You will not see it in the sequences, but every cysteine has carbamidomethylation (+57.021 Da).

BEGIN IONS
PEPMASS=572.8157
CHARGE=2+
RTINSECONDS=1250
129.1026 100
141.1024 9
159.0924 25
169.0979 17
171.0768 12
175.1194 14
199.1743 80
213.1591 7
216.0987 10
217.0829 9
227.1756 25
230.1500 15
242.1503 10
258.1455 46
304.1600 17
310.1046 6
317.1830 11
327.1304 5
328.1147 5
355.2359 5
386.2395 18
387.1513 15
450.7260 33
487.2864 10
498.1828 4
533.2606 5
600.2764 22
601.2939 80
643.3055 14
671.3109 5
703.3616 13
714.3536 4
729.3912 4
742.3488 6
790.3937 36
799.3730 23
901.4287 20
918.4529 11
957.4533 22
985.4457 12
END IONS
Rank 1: LLQSESTKPAA
Certainty: 0.99
PTMs: none | Theoretical neutral mass: 1143.6136 Da | Precursor error: +2.9 ppm | Species: Brucella abortus | Precursor neutral mass: 1143.617 Da
Peak identities: y3 at 258.1455, y8 at 790.3937, y9-H2O++ at 450.7260, b2 at 227.1756, y9-NH3 at 901.4287, y4 at 386.2395, y7 at 703.3616, y9 at 918.4529, int(STK) at 317.1830, y5 at 487.2864, b3 at 355.2359
Apparently also in the isolation window: RAEQDAAGWKPAEER (3+), giving y1 at 175.1194, y2 at 304.1600, b5 at 600.2764, y5 at 601.2939, b6 at 671.3109, y6 at 729.3912, b7 at 742.3488, b8 at 799.3730, b9 at 985.4457

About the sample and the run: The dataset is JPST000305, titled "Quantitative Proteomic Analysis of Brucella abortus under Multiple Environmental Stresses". The material is from Brucella abortus. Experimental condition: strain: 104-M; material: cells. Cleaved with trypsin. What were the spectra measured on? Q Exactive.